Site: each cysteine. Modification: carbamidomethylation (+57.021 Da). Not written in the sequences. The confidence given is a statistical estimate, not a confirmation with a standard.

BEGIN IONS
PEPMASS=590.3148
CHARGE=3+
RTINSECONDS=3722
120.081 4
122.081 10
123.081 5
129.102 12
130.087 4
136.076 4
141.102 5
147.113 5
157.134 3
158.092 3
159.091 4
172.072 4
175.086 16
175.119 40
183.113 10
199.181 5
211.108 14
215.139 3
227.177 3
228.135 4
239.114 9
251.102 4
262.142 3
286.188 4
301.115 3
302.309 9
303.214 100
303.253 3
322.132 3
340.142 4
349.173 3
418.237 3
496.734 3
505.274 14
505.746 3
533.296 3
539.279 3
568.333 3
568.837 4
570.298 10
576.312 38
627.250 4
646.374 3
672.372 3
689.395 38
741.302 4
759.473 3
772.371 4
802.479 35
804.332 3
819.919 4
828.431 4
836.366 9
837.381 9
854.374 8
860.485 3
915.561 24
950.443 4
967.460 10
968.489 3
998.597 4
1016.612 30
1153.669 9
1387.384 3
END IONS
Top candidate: INGEW[Oxidation]HTIILASDKR (0.70)
Measured neutral mass: 1767.923 Da
Peak identities: 158.092 [y1-NH3], 159.091 [imm(W)], 172.072 [internal NG], 175.119 [y1], 199.181 [internal II-CO], 211.108 [b2-NH3], 215.139 [internal TI], 227.177 [internal II], 228.135 [b2], 239.114 [internal HT], 286.188 [y2-NH3], 301.115 [internal NGE], 303.214 [y2], 340.142 [internal W[Oxidation]H], 418.237 [y3], 505.274 [y4], 568.333 [y10-H2O²⁺], 568.837 [y10-H2O²⁺+i], 576.312 [y5], 672.372 [y6-NH3], 689.395 [y6], 802.479 [y7], 819.919 [y14-NH3²⁺], 828.431 [y14²⁺], 836.366 [b7-H2O], 854.374 [b7], 915.561 [y8], 950.443 [b8-NH3], 967.460 [b8], 998.597 [y9-H2O], 1016.612 [y9], 1153.669 [y10]

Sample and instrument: The biological material was derived from Mus musculus. The sample: material: urine; treatment: untreated (before hormone pellet); time: 0 weeks. The digest was prepared with trypsin. These are HCD spectra acquired on Q Exactive.